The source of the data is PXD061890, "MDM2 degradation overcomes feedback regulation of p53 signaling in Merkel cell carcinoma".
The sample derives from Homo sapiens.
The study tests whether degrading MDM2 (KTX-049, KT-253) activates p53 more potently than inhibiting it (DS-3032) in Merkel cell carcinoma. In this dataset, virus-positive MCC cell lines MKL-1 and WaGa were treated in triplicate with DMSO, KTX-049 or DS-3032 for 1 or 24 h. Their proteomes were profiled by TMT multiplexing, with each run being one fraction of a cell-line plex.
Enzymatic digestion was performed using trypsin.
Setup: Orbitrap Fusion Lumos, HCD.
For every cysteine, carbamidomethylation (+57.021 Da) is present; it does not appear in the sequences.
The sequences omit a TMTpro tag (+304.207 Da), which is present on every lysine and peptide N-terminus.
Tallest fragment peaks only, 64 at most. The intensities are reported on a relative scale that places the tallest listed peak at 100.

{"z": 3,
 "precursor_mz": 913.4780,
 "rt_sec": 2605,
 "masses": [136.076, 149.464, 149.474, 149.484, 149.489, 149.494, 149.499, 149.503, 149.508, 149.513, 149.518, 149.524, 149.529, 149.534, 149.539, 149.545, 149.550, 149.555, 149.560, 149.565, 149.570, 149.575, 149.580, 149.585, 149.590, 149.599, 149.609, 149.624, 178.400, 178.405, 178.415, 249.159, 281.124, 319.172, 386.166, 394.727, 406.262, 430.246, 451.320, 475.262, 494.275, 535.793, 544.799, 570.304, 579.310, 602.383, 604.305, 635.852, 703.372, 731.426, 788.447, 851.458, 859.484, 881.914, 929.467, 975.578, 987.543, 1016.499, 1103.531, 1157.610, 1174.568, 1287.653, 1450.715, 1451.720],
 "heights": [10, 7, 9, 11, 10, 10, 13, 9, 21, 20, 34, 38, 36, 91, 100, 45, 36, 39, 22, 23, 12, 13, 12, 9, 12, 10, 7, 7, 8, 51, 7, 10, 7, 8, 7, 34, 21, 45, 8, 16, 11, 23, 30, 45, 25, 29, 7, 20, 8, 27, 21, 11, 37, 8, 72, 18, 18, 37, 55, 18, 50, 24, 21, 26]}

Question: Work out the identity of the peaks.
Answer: 319.17 (y3 +SGR); 475.26 (y5 +GV); 604.31 (y6 +E); 703.37 (y7 +V); 929.47 (y9 +PE); 1016.50 (y10 +S); 1103.53 (y11 +S); 1174.57 (y12 +A); 1287.65 (y13 +L); 1450.72 (y14 +Y); 406.26 (b1 +T); 602.38 (b3 +PV); 731.43 (b4 +E); 788.45 (b5 +G); 859.48 (b6 +A); 987.54 (b7 +Q); 1157.61 (b9-H2O); 386.17 (EGAQ internal); 136.08 (Y immonium); 1451.72 (y14 isotope)

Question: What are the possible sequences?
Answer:
1) TPVEGAQTSIYLASSPEVEGVSGR | 99%

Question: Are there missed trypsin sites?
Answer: Zero.

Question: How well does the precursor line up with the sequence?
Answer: The calculated value is m/z 913.4771, and the resulting error is +1.0 ppm.

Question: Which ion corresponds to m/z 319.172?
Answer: At m/z 319.172 the ion is y3, which denotes the last 3 residues (SGR), charge 1+.

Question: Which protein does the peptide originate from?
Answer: Retinol dehydrogenase 14 (RDH14, Q9HBH5), residues 278 to 301.